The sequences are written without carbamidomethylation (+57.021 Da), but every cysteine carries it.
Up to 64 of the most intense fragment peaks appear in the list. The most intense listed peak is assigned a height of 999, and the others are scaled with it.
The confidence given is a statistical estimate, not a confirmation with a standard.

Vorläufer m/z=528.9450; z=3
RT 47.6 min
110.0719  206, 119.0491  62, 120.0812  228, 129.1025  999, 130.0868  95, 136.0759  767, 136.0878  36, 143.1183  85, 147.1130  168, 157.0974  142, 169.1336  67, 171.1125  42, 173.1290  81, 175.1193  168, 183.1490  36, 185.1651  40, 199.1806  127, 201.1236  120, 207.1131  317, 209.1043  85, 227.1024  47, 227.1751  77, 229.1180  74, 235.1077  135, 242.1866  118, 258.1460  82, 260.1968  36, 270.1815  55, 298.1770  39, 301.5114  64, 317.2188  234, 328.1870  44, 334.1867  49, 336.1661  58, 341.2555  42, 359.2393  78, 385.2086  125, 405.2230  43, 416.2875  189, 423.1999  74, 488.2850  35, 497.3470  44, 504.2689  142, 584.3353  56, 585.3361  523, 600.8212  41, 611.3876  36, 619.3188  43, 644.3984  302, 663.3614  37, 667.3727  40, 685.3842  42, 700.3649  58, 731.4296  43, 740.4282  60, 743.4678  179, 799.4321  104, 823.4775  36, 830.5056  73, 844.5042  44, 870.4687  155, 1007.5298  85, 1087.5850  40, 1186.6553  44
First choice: YAFPVHAVDPEALR (confident)
Mods: none
Chemical formula: C74H109N19O20
Error: +2.2 ppm
Intensity explained: 41%
Backbone bonds with an ion: 9 of 13
Precursor neutral mass: 1583.813 Da
Stretches of unproven order: Y1-A2, F3-V5, A12-L13
Ion assignments: 175.1193 y1 | 359.2393 y3 | 488.2850 y4 | 585.3361 y5 | 700.3649 y6 | 799.4321 y7 | 870.4687 y8 | 1007.5298 y9 | 504.2689 y9++ | 235.1077 b2 | 207.1131 a2 | 334.1867 PVH internal | 405.2230 PVHA internal | 423.1999 HAVD internal | 619.3188 PVHAVD internal | 110.0719 imm(H) | 120.0812 imm(F) | 136.0759 imm(Y)
Likely co-fragmented peptide: GVLKVNETVDIVGIK (3+, m/z 528.65): 147.1130 y1 | 157.0974 b2 | 260.1968 y2 | 270.1815 b3 | 317.2188 y3 | 416.2875 y4 | 497.3470 b5 | 611.3876 b6 | 644.3984 y6 | 740.4282 b7 | 743.4678 y7

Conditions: Species: Streptomyces peucetius subsp. caesius. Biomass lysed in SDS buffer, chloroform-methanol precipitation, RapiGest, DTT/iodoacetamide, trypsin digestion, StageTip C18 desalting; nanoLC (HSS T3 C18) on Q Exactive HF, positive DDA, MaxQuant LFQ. The digesting enzyme was trypsin. Spectra from Q Exactive HF, fragmentation method HCD.